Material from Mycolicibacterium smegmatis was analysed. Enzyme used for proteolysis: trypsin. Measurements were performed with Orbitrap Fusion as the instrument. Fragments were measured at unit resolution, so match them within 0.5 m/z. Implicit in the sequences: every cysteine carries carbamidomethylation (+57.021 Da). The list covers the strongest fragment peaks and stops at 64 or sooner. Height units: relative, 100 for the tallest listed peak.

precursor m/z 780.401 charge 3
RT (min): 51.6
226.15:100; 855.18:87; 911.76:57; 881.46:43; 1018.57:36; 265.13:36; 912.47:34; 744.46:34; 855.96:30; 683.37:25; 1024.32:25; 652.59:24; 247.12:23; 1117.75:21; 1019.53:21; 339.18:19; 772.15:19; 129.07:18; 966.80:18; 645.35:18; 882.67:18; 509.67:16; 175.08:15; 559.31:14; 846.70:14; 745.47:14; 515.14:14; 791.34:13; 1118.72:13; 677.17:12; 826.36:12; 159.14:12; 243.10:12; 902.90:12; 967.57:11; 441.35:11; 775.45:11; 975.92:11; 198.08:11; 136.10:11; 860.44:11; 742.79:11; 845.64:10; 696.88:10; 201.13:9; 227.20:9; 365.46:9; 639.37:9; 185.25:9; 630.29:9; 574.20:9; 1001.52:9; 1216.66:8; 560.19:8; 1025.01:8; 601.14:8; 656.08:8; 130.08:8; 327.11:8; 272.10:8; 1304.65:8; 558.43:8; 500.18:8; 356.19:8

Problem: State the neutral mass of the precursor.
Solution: Neutral mass = 3 × (m/z − 1.00728) = 2338.181 Da.

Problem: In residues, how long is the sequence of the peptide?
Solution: A total of 20 residues.

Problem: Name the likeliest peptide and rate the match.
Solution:
1. EYPQLGANYSVVHHTQLLNR | confident

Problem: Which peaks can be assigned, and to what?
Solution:
mz,ion
136.10,immonium Y
175.08,y1
265.13,a2
272.10,y2-NH3
441.35,y7²⁺
500.18,b4-H2O
515.14,y4
559.31,y9²⁺
652.59,y11²⁺ or b12-H2O²⁺
683.37,y18³⁺
744.46,y6
745.47,y6 isotope
791.34,y13²⁺
826.36,y14²⁺
855.18,y15²⁺
881.46,y7
911.76,y16²⁺
975.92,y17²⁺
1001.52,y8-NH3
1018.57,y8
1019.53,y8 isotope
1024.32,y18²⁺
1117.75,y9
1118.72,y9 isotope
1216.66,y10
1304.65,b12-NH3

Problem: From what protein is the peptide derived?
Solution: Iron-sulfur-binding reductase (MSMEI_0673, I7FE09), residues 591 to 610.